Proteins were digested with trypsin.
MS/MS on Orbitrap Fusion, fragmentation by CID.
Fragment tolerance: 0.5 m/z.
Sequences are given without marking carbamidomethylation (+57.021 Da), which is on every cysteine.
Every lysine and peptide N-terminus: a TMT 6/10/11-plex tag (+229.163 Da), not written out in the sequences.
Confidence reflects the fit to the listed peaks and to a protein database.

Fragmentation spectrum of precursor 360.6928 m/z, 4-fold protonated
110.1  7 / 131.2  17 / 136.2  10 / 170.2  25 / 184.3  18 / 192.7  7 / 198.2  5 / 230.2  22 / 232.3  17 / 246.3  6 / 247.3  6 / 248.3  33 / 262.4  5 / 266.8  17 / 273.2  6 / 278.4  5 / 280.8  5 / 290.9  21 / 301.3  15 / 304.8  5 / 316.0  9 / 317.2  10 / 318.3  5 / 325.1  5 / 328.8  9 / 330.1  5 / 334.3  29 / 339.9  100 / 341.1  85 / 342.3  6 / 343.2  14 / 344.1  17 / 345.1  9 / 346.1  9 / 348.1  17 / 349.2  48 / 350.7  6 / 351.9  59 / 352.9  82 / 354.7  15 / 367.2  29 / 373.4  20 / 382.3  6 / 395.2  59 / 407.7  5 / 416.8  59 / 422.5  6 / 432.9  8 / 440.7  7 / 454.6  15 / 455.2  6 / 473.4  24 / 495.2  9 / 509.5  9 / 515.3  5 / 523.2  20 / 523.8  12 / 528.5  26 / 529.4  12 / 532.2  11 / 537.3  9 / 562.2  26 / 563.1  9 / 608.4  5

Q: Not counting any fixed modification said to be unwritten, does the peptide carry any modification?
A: No modifications to list.

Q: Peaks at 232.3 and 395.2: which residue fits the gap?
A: It works out to 162.9, which fits tyrosine (Y) (residue mass 163.1).

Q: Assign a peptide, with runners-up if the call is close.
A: HQIHYHYGR
How sure: 99%

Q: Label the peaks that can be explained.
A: y6^2 at 416.8, y3 at 395.2, b6^3 at 349.2, b2^2 at 248.3, b1 at 367.2, y7^2 at 473.4, b4^2 at 373.4, b1^2 at 184.3, y2 at 232.3, y4^2 at 266.8, y5^2 at 348.1, y4 at 532.2, imm. Y at 136.2, y8^2 at 537.3, b2 at 495.2, imm. H at 110.1, b3 at 608.4